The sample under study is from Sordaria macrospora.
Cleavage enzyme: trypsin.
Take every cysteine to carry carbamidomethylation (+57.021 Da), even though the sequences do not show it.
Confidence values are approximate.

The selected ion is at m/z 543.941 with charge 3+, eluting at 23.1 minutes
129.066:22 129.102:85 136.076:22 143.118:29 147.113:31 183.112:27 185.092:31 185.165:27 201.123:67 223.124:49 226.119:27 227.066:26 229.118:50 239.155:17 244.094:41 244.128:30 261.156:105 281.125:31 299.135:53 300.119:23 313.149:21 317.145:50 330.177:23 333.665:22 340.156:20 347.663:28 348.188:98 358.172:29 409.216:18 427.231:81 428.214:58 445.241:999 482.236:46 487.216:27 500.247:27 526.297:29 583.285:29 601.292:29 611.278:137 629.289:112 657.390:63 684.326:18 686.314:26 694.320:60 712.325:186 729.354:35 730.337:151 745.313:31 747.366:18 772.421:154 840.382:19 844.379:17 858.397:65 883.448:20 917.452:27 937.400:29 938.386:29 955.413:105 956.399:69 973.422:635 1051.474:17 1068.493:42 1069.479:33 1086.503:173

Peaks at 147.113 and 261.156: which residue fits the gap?
A difference of 114.043 is observed; it matches asparagine (N), residue mass 114.043.

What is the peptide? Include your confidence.
EVRDETQDLVPSNK
Confidence in the match: near certain
Runners-up: none in contention

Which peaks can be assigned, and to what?
147.113 [y1] | 261.156 [y2] | 348.188 [y3] | 445.241 [y4] | 223.124 [y4^2] | 657.390 [y6] | 772.421 [y7] | 229.118 [b2] | 500.247 [b4] | 629.289 [b5] | 730.337 [b6] | 858.397 [b7] | 973.422 [b8] | 487.216 [b8^2] | 1086.503 [b9] | 129.102 [y1-18] | 244.128 [y2-17] | 330.177 [y3-18] | 427.231 [y4-18] | 428.214 [y4-17] | 526.297 [y5-18] | 883.448 [y8-17] | 482.236 [b4-18] | 611.278 [b5-18] | 712.325 [b6-18] | 840.382 [b7-18] | 955.413 [b8-18] | 956.399 [b8-17] | 1068.493 [b9-18] | 1069.479 [b9-17] | 201.123 [a2] | 601.292 [a5] | 185.092 [int PS] | 244.094 [int QD] | 281.125 [int PSN-18] | 299.135 [int PSN]

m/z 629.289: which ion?
The peak at m/z 629.289 is assigned to b5, which represents the first 5 residues (EVRDE), charge 1+.

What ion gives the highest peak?
m/z 445.241, ion y4, the last 4 residues (PSNK), charge 1+.

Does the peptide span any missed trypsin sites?
Cleavage was missed after R3, for a total of 1.